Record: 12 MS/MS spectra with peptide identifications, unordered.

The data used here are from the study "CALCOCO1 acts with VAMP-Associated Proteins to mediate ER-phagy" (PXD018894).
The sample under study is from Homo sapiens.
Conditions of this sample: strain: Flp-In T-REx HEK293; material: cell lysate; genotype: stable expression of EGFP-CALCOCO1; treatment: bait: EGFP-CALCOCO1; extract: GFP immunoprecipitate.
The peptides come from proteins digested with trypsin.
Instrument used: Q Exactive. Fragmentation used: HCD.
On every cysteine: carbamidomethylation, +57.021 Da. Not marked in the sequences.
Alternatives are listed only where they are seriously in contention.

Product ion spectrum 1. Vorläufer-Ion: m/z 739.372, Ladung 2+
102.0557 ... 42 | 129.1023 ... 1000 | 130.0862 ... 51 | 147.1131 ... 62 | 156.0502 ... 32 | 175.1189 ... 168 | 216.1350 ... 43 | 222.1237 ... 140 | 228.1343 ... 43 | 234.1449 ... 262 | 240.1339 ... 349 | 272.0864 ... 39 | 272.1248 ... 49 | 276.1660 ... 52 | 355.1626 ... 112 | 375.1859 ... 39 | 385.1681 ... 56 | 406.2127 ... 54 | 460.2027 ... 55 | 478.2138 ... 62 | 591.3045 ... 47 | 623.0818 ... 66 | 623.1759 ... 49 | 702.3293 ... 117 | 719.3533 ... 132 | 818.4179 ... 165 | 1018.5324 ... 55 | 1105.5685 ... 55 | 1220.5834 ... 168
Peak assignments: 102.0557: a(1); 129.1023: y(1)-H2O; 130.0862: y(1)-NH3; 147.1131: y(1); 216.1350: y(2)-H2O; 228.1343: internal VQ; 234.1449: y(2); 240.1339: b(2)-H2O; 355.1626: b(3)-H2O; 460.2027: b(4); 478.2138: y(4); 591.3045: y(5); 702.3293: y(6)-NH3; 719.3533: y(6); 818.4179: y(7); 1018.5324: y(9); 1105.5685: y(10); 1220.5834: y(11)
Candidate: EKDSSLVQLS(+27.99)ESK
Probability: 0.85
Elemental formula: C61H104N16O26 | Matched intensity: 79% | Backbone bonds with an ion: 9 of 12 | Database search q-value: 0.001 | From protein: Calcium-binding and coiled-coil domain-containing protein 1 (CALCOCO1, Q9P1Z2)

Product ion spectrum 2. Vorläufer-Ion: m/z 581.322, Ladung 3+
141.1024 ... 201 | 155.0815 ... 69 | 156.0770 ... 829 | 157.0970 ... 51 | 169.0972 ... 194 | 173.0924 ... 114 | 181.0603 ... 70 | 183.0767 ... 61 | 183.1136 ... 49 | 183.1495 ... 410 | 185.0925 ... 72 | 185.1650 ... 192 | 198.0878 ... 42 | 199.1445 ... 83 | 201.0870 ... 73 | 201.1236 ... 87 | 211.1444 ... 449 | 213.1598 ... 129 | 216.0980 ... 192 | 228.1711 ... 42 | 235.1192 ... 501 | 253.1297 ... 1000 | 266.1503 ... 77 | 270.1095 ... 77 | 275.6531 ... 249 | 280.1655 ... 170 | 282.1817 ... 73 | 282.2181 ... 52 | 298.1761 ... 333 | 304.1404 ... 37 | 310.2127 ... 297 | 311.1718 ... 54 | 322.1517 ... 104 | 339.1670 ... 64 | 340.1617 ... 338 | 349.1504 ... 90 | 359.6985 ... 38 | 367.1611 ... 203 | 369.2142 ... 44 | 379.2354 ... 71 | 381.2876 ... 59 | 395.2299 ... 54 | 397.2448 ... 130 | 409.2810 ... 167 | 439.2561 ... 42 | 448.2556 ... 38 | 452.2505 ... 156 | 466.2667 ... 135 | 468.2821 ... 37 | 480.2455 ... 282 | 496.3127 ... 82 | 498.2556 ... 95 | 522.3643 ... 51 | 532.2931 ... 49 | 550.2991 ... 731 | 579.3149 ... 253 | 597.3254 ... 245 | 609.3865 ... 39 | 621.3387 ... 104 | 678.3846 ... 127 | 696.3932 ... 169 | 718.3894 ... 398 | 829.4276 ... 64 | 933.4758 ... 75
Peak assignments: 141.1024: internal PA-CO; 156.0770: y(1); 157.0970: internal SP-CO; 169.0972: internal PA; 173.0924: a(2); 183.0767: b(2)-H2O; 183.1136: internal IS-H2O; 183.1495: internal PL-CO; 185.0925: internal SP; 185.1650: internal LV-CO; 198.0878: internal SQ-H2O; 199.1445: internal VV; 201.0870: b(2); 201.1236: internal IS; 211.1444: internal PL; 213.1598: internal LV; 216.0980: internal SQ; 235.1192: y(2)-H2O; 253.1297: y(2); 266.1503: internal PAP; 270.1095: b(3)-H2O; 275.6531: y(5)²⁺; 280.1655: internal SPL-H2O; 282.1817: internal API; 298.1761: internal SPL; 310.2127: internal PLV; 311.1718: y(6)²⁺; 322.1517: y(3)-H2O; 340.1617: y(3); 359.6985: y(7)²⁺; 367.1611: b(4)-H2O; 369.2142: internal ASPL; 379.2354: internal PAPI; 395.2299: internal PISP; 397.2448: internal SPLV; 409.2810: internal PLVV; 466.2667: internal PAPIS; 480.2455: b(5)-H2O; 498.2556: b(5); 522.3643: internal PLVVI; 532.2931: y(5)-H2O; 550.2991: y(5); 579.3149: b(6)-H2O; 597.3254: b(6); 621.3387: y(6); 678.3846: b(7)-H2O; 696.3932: b(7); 718.3894: y(7); 829.4276: y(8)-NH3; 933.4758: y(9)
Candidate: EASPLVVISQPAPISPH
Probability: 0.99
Elemental formula: C79H128N20O24 | Matched intensity: 92% | Backbone bonds with an ion: 11 of 16 | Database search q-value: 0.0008 | From protein: Calcium-binding and coiled-coil domain-containing protein 1 (CALCOCO1, Q9P1Z2)

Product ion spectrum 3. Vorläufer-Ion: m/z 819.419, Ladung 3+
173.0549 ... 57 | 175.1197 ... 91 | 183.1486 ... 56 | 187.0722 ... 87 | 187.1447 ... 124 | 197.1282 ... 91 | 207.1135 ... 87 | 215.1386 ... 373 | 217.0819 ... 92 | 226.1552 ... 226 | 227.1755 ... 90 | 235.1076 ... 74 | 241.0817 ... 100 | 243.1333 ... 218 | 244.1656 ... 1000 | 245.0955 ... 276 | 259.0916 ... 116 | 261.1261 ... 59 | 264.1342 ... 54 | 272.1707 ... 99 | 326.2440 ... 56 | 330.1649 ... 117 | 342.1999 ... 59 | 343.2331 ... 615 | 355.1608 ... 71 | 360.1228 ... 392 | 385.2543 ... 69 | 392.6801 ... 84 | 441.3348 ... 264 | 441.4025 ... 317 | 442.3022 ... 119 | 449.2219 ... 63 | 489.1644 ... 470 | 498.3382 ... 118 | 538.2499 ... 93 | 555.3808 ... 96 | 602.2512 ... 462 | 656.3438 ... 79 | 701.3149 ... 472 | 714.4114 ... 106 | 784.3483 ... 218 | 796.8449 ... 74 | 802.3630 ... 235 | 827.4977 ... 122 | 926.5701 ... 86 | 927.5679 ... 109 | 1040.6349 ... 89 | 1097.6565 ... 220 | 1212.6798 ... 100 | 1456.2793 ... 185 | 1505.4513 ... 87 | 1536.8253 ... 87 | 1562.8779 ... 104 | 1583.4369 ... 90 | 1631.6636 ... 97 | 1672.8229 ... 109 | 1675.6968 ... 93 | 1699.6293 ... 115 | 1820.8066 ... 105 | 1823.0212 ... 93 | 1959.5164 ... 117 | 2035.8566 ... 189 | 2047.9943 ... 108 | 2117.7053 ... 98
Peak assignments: 173.0549: internal DG; 187.0722: internal AD; 187.1447: internal TL-CO; 197.1282: internal VP; 215.1386: internal TL; 226.1552: y(2)-H2O; 227.1755: internal IL; 241.0817: internal EE-H2O; 243.1333: internal EL; 244.1656: y(2); 245.0955: b(2); 259.0916: internal EE; 326.2440: internal LLV; 342.1999: internal ELV; 343.2331: y(3); 360.1228: b(3); 442.3022: y(4); 489.1644: b(4); 538.2499: b(5)-CH4SO; 555.3808: y(5); 602.2512: b(5); 701.3149: b(6); 784.3483: b(7)-H2O; 802.3630: b(7); 1040.6349: y(10); 1097.6565: y(11); 1212.6798: y(12); 1675.6968: b(16)
Candidate: PM(+15.99)DELVTLEEADGGSDILLVVPK
Probability: 0.95
Runners-up: P(+15.99)MDELVTLEEADGGSDILLVVPK, probability 0.05
Same sequence; the site is what is uncertain.
Elemental formula: C107H178N24O39S | Matched intensity: 63% | Backbone bonds with an ion: 14 of 22 | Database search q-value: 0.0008 | From protein: Calcium-binding and coiled-coil domain-containing protein 1 (CALCOCO1, Q9P1Z2)

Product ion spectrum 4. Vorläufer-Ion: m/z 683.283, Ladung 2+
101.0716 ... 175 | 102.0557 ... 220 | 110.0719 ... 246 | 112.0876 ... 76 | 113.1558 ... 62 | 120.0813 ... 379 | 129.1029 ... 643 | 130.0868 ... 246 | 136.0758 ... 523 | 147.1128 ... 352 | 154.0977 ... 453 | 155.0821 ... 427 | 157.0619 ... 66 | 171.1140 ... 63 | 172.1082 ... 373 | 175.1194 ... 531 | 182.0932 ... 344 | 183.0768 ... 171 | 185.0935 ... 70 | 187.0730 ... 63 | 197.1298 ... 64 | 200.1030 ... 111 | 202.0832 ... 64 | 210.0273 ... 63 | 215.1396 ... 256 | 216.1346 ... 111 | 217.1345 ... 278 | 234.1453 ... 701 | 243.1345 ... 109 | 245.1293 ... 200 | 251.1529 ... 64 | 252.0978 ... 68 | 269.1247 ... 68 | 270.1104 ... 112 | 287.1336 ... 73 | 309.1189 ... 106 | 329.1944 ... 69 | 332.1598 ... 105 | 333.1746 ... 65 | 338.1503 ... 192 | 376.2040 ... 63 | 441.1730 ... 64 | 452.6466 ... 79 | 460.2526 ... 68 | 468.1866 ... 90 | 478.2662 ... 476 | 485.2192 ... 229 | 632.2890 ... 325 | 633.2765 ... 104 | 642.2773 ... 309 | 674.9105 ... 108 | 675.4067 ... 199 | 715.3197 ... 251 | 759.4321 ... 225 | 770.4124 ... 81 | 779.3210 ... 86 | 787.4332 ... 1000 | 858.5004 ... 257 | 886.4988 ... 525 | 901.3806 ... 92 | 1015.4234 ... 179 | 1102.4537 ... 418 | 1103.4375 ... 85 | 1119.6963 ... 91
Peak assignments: 101.0716: a(1); 102.0557: immonium E; 112.0876: immonium R-NH3; 120.0813: immonium F; 172.1082: a(2); 175.1194: y(1); 182.0932: b(2)-H2O; 183.0768: b(2)-NH3; 200.1030: b(2); 202.0832: internal SGG; 269.1247: b(3)-H2O; 270.1104: b(3)-NH3; 287.1336: b(3); 338.1503: y(2); 441.1730: b(6)-NH3; 468.1866: y(3)-NH3; 485.2192: y(3); 632.2890: y(4); 779.3210: y(5)
Candidate: QASGGGEM(+15.99)FFM(+31.99)R
Probability: 0.90
Elemental formula: C56H84N16O20S2 | Matched intensity: 27% | Backbone bonds with an ion: 7 of 11 | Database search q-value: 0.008 | From protein: Transcription initiation factor TFIID subunit 1 (TAF1, P21675)

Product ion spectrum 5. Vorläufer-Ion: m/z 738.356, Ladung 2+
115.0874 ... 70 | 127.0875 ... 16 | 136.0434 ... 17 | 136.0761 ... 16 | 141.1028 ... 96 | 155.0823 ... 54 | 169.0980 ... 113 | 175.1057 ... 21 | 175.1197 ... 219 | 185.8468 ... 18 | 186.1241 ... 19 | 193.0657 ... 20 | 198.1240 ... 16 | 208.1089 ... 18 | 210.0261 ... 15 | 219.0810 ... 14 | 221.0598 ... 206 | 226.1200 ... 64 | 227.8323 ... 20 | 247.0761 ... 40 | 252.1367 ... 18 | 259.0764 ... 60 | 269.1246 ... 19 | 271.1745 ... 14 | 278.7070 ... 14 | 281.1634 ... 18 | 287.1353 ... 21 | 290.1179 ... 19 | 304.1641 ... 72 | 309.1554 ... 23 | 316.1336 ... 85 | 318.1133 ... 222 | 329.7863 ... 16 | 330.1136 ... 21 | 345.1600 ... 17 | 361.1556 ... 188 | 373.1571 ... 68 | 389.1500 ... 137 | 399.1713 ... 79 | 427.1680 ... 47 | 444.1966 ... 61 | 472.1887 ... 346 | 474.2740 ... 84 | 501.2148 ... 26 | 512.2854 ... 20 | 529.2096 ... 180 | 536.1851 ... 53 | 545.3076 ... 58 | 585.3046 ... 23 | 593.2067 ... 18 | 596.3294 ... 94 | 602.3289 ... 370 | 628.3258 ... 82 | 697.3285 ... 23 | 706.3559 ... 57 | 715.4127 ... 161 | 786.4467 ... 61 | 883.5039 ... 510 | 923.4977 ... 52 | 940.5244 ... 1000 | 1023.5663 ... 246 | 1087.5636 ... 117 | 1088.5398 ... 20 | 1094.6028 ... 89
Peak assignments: 127.0875: internal GP-CO; 136.0434: a(1); 141.1028: internal PA-CO; 155.0823: internal GP; 169.0980: internal PA; 175.1197: y(1); 193.0657: a(2); 219.0810: internal AM(+15.99); 221.0598: b(2); 226.1200: internal GPA; 287.1353: y(2)-NH3; 290.1179: a(3); 304.1641: y(2); 316.1336: internal PAM(+15.99); 318.1133: b(3); 361.1556: a(4); 373.1571: internal GPAM(+15.99); 389.1500: b(4); 472.1887: b(5)-CH4SO; 474.2740: y(4); 529.2096: b(6)-CH4SO; 536.1851: b(5); 545.3076: y(5); 585.3046: y(6)-NH3; 593.2067: b(6); 596.3294: y(13)-CH4SO²⁺; 602.3289: y(6); 628.3258: y(13)²⁺; 706.3559: p-CH4SO²⁺; 715.4127: y(7); 786.4467: y(8); 883.5039: y(9); 923.4977: y(10)-NH3; 940.5244: y(10); 1023.5663: y(11)-CH4SO; 1087.5636: y(11); 1094.6028: y(12)-CH4SO
Candidate: M(+31.99)GPAM(+15.99)GPALGAGIER
Probability: 0.85
Elemental formula: C60H102N18O21S2 | Matched intensity: 87% | Backbone bonds with an ion: 12 of 14 | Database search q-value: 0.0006 | From protein: Heterogeneous nuclear ribonucleoprotein M (HNRNPM, P52272)

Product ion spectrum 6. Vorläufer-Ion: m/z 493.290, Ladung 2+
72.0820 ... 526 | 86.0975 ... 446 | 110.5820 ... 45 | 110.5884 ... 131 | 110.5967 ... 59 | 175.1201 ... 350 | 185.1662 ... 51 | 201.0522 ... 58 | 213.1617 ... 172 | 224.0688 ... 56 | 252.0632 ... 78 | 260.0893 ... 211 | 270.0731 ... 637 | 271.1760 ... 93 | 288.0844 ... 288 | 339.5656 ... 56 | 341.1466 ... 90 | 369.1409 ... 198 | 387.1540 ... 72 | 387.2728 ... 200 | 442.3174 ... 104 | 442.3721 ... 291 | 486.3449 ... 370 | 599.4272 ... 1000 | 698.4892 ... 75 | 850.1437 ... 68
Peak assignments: 72.0820: immonium V; 86.0975: immonium L/I; 175.1201: y(1); 185.1662: internal VI-CO; 201.0522: b(2); 213.1617: internal VI; 260.0893: a(3); 270.0731: b(3)-H2O; 271.1760: y(2)-NH3; 288.0844: b(3); 369.1409: b(4)-H2O; 387.1540: b(4); 387.2728: y(3); 486.3449: y(4); 599.4272: y(5); 698.4892: y(6)
Candidate: (+27.99)-GDSVIVVLR
Probability: 0.85
Elemental formula: C43H76N12O14 | Matched intensity: 83% | Backbone bonds with an ion: 6 of 8 | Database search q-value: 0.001 | From protein: Small nuclear ribonucleoprotein Sm D2 (SNRPD2, P62316)

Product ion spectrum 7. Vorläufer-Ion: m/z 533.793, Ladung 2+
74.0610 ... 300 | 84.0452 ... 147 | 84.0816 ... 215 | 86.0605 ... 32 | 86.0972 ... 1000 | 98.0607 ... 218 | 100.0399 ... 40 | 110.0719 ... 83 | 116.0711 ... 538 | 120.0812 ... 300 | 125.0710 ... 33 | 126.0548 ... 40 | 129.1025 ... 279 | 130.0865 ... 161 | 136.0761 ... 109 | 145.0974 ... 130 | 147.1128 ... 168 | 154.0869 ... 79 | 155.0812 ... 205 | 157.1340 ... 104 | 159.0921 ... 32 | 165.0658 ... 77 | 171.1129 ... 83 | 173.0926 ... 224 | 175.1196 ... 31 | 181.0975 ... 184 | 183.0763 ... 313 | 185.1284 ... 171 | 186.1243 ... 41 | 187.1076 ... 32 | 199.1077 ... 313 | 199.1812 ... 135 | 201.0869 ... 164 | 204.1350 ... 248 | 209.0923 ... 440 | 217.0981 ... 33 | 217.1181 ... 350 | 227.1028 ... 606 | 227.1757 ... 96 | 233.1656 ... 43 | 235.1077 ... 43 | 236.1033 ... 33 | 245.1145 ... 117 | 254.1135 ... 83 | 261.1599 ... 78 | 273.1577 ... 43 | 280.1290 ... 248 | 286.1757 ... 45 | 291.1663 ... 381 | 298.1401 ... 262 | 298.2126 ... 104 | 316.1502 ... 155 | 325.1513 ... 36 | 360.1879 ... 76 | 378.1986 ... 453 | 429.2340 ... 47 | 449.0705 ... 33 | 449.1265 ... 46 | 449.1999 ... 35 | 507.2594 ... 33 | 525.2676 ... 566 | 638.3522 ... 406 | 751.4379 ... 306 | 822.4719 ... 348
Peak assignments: 74.0610: immonium T; 84.0816: immonium K-NH3; 86.0972: immonium L/I; 116.0711: a(1); 120.0812: immonium F; 129.1025: y(1)-H2O; 130.0865: y(1)-NH3; 145.0974: internal TA-CO; 147.1128: y(1); 155.0812: internal TA-H2O; 157.1340: internal AL-CO; 173.0926: internal TA; 185.1284: internal AL; 186.1243: y(2)-H2O; 187.1076: y(2)-NH3; 199.1812: internal LI-CO; 204.1350: y(2); 217.0981: internal FS-H2O; 217.1181: a(2); 227.1028: b(2)-H2O; 227.1757: internal LI; 233.1656: internal IF-CO; 235.1077: internal FS; 245.1145: b(2); 261.1599: internal IF; 273.1577: y(3)-H2O; 286.1757: internal TAL; 291.1663: y(3); 298.1401: b(3)-H2O; 298.2126: internal ALI; 316.1502: b(3); 360.1879: y(4)-H2O; 378.1986: y(4); 429.2340: b(4); 507.2594: y(5)-H2O; 525.2676: y(5); 638.3522: y(6); 751.4379: y(7); 822.4719: y(8)
Candidate: (+42.01)-TTALIFSSGK
Probability: 0.90
Elemental formula: C48H79N11O16 | Matched intensity: 75% | Backbone bonds with an ion: 8 of 9 | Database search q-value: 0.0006

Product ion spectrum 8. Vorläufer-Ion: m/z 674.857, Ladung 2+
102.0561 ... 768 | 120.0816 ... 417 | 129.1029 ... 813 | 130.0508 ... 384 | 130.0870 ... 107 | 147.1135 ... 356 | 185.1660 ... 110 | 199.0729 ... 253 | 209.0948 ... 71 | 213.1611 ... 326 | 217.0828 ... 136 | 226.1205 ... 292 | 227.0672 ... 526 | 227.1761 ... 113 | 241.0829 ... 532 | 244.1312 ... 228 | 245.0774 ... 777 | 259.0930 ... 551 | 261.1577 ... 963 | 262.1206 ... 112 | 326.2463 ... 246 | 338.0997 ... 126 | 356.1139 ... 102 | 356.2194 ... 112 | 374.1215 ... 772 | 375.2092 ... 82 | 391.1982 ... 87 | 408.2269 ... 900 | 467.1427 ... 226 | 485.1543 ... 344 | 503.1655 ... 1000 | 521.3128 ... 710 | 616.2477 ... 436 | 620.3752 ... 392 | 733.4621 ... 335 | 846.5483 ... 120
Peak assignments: 102.0561: immonium E; 120.0816: immonium F; 129.1029: y(1)-H2O; 130.0870: y(1)-NH3; 147.1135: y(1); 185.1660: internal LV-CO; 213.1611: internal LV; 217.0828: a(2); 227.0672: b(2)-H2O; 227.1761: internal LL; 241.0829: internal EE-H2O; 244.1312: y(2)-NH3; 245.0774: b(2); 259.0930: internal EE; 261.1577: y(2); 262.1206: internal FN; 326.2463: internal LLV; 356.1139: b(3)-H2O; 356.2194: internal ELL; 374.1215: b(3); 391.1982: y(3)-NH3; 408.2269: y(3); 485.1543: b(4)-H2O; 503.1655: b(4); 521.3128: y(4); 616.2477: b(5); 620.3752: y(5); 733.4621: y(6); 846.5483: y(7)
Candidate: (+27.99)-SEEELLVIFNK
Probability: 0.85
Elemental formula: C61H97N13O21 | Matched intensity: 90% | Backbone bonds with an ion: 9 of 10 | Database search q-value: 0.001 | From protein: Cell growth-regulating nucleolar protein (LYAR, Q9NX58)

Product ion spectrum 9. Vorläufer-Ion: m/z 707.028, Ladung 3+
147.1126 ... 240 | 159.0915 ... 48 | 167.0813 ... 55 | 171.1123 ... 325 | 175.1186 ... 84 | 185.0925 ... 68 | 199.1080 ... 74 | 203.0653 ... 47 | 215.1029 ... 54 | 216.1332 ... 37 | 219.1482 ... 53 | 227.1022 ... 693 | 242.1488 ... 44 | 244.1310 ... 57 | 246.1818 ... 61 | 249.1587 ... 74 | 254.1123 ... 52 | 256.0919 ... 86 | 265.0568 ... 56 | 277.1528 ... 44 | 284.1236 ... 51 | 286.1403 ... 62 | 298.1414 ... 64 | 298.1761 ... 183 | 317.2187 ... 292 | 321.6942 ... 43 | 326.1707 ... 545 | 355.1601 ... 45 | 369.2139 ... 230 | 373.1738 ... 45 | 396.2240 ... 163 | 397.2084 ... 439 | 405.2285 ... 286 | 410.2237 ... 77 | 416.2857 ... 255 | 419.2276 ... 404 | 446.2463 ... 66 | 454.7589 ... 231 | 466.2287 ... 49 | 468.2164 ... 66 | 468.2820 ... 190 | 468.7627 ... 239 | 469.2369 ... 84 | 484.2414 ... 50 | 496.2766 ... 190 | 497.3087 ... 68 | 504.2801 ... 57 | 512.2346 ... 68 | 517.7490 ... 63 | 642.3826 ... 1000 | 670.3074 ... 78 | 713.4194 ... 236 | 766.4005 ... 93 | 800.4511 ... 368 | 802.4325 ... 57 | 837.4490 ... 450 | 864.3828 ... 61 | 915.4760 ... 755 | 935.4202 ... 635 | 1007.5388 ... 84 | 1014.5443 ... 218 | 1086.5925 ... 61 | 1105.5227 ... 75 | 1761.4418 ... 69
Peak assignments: 147.1126: y(1); 167.0813: b(2)-H3PO4; 171.1123: internal AV; 185.0925: internal PS; 199.1080: internal PE-CO; 203.0653: internal DS; 215.1029: internal VD; 216.1332: internal SK; 227.1022: internal PE; 242.1488: internal AVA; 246.1818: y(2); 254.1123: b(3)-H3PO4; 265.0568: b(2); 286.1403: internal AVD; 298.1414: internal APE; 298.1761: internal PSL; 317.2187: y(3); 321.6942: y(6)²⁺; 326.1707: internal PEV; 369.2139: internal PSLA; 373.1738: internal AVDS; 397.2084: internal APEV; 416.2857: y(4); 419.2276: b(9)-H3PO4²⁺; 468.2164: b(9)²⁺; 468.2820: internal PSLAV; 468.7627: b(10)-H3PO4²⁺; 469.2369: b(5)-H3PO4; 496.2766: internal PEVAV; 504.2801: b(11)-H3PO4²⁺; 517.7490: b(10)²⁺; 642.3826: y(6); 713.4194: y(7); 766.4005: b(8)-H3PO4; 800.4511: y(8); 837.4490: b(9)-H3PO4; 864.3828: b(8); 915.4760: y(9); 935.4202: b(9); 1007.5388: b(11)-H3PO4; 1014.5443: y(10); 1105.5227: b(11)
Candidate: S(+79.97)PSSKPSLAVAVDSAPEVAVK
Probability: 0.85
Runners-up: SPS(+79.97)SKPSLAVAVDSAPEVAVK, probability 0.05
Same sequence; the site is what is uncertain.
Elemental formula: C89H152N23O34P | Matched intensity: 83% | Backbone bonds with an ion: 13 of 20 | From protein: Pre-mRNA-processing factor 17 (CDC40, O60508)

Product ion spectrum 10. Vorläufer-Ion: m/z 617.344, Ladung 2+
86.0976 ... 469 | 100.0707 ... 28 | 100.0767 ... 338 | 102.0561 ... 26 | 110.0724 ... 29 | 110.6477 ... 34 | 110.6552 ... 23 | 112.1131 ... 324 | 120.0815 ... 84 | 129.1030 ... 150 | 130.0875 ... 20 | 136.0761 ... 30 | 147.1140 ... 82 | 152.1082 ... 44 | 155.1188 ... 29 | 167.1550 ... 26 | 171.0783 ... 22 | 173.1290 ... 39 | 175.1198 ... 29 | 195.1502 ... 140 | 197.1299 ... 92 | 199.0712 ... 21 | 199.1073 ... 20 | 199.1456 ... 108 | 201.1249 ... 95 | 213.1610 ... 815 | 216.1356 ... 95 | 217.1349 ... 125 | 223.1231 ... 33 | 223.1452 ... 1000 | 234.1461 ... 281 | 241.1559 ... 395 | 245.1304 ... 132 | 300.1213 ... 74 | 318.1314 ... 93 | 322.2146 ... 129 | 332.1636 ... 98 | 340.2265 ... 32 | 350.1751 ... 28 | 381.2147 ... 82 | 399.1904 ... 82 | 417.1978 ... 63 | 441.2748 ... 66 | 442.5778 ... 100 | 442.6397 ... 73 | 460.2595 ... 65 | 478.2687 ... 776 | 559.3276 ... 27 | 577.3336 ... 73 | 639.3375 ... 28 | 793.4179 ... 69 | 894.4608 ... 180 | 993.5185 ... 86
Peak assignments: 86.0976: immonium L/I; 102.0561: immonium E; 112.1131: a(1); 120.0815: immonium F; 129.1030: y(1)-H2O; 130.0875: y(1)-NH3; 147.1140: y(1); 173.1290: internal TV-CO; 197.1299: internal VP; 201.1249: internal TV; 213.1610: a(2); 216.1356: y(2)-H2O; 217.1349: internal PF-CO; 223.1452: b(2)-H2O; 234.1461: y(2); 241.1559: b(2); 245.1304: internal PF; 300.1213: internal TSE-H2O; 318.1314: internal TSE; 322.2146: b(3)-H2O; 332.1636: internal PFS; 340.2265: b(3); 381.2147: y(3); 417.1978: internal VTSE; 441.2748: b(4); 460.2595: y(4)-H2O; 478.2687: y(4); 559.3276: y(5)-H2O; 577.3336: y(5); 639.3375: b(6)-H2O; 793.4179: y(7); 894.4608: y(8); 993.5185: y(9)
Candidate: (+26.02)-ITVTSEVPFSK
Probability: 0.90
Matched intensity: 83% | Backbone bonds with an ion: 8 of 10 | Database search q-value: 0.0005 | From protein: Large ribosomal subunit protein eL22 (RPL22, P35268)

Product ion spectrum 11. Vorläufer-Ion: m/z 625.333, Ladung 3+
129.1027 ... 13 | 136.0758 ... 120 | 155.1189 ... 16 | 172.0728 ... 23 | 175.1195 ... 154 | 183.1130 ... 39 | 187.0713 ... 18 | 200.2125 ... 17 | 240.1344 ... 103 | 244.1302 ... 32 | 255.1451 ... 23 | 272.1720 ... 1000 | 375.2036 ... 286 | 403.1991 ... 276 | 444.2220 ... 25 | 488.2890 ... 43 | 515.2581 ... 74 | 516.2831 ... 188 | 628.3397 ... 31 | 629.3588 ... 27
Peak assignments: 136.0758: immonium Y; 155.1189: a(2); 172.0728: internal GN; 175.1195: y(1); 183.1130: b(2); 187.0713: internal GE; 240.1344: b(3); 255.1451: y(2)-NH3; 272.1720: y(2); 375.2036: a(4); 403.1991: b(4); 444.2220: y(4); 488.2890: a(5); 515.2581: y(5); 516.2831: b(5); 628.3397: y(6); 629.3588: b(6)
Candidate: (+26.02)-VGGYILGEFGNLIAGDPR
Probability: 0.90
Matched intensity: 98% | Backbone bonds with an ion: 10 of 17 | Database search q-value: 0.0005

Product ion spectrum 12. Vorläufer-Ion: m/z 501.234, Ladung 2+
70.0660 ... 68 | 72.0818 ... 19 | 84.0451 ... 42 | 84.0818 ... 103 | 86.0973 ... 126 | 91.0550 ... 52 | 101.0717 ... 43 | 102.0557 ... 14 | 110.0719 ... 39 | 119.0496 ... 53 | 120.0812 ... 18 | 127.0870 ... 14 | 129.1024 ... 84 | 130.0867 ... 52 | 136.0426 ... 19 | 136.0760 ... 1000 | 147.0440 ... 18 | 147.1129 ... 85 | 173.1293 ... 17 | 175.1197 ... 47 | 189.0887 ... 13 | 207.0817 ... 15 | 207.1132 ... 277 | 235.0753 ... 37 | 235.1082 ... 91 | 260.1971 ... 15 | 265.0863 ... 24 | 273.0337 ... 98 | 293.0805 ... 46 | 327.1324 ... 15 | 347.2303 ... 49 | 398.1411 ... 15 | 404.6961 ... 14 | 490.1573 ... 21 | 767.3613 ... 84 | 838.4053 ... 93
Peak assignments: 84.0451: immonium E-H2O; 84.0818: immonium K-NH3; 86.0973: immonium L/I; 101.0717: immonium Q; 102.0557: immonium E; 129.1024: y(1)-H2O; 130.0867: y(1)-NH3; 136.0760: immonium Y; 147.1129: y(1); 207.0817: internal AM(+31.99)-CO; 207.1132: a(2); 235.0753: internal AM(+31.99); 235.1082: b(2); 260.1971: y(2); 265.0863: internal M(+31.99)E-CO; 293.0805: internal M(+31.99)E; 347.2303: y(3); 398.1411: b(3); 767.3613: y(6); 838.4053: y(7)
Candidate: YAM(+31.99)EQSIK
Probability: 0.90
Elemental formula: C42H68N10O16S | Matched intensity: 81% | Backbone bonds with an ion: 6 of 7 | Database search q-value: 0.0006 | From protein: Poly(U)-binding-splicing factor PUF60 (PUF60, Q9UHX1)